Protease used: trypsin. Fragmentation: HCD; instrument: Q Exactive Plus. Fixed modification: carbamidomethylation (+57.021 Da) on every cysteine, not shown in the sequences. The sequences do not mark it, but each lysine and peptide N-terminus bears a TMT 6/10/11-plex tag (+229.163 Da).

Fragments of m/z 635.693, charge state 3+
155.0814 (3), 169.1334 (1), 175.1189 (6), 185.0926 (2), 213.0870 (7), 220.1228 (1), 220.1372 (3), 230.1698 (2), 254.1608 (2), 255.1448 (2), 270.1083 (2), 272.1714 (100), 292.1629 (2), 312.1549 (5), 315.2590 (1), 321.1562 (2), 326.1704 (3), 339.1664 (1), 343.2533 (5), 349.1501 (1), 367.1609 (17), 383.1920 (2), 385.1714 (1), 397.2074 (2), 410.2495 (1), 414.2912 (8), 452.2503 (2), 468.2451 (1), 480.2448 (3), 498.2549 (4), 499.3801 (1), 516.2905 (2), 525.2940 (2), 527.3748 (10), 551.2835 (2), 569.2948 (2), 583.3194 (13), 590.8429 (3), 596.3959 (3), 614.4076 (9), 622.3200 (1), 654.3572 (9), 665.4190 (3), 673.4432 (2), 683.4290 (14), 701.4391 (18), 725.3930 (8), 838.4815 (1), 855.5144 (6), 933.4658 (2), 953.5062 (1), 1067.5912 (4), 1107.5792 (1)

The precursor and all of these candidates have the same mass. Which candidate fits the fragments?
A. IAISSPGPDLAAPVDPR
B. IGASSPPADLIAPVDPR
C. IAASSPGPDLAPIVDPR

A fits best.

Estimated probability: 0.99
Labelled peaks: 175.1189 (y(1)), 272.1714 (y(2)), 583.3194 (y(5)), 292.1629 (y(5)(2+)), 654.3572 (y(6)), 725.3930 (y(7)), 838.4815 (y(8)), 953.5062 (y(9)), 1107.5792 (y(11)), 343.2533 (b(1)), 414.2912 (b(2)), 527.3748 (b(3)), 614.4076 (b(4)), 701.4391 (b(5)), 855.5144 (b(7)), 1067.5912 (b(9)), 254.1608 (y(2)-18), 255.1448 (y(2)-17), 596.3959 (b(4)-18), 683.4290 (b(5)-18), 315.2590 (a(1)), 499.3801 (a(3)), 673.4432 (a(5)), 155.0814 (PG internal), 185.0926 (SP internal), 213.0870 (PD internal), 270.1083 (GPD internal), 312.1549 (PVD internal), 326.1704 (PDL internal), 339.1664 (SPGP internal), 367.1609 (PGPD internal), 383.1920 (GPDL internal), 397.2074 (PDLA internal), 468.2451 (PDLAA internal), 480.2448 (PGPDL internal), 551.2835 (PGPDLA internal), 230.1698 (intact tag)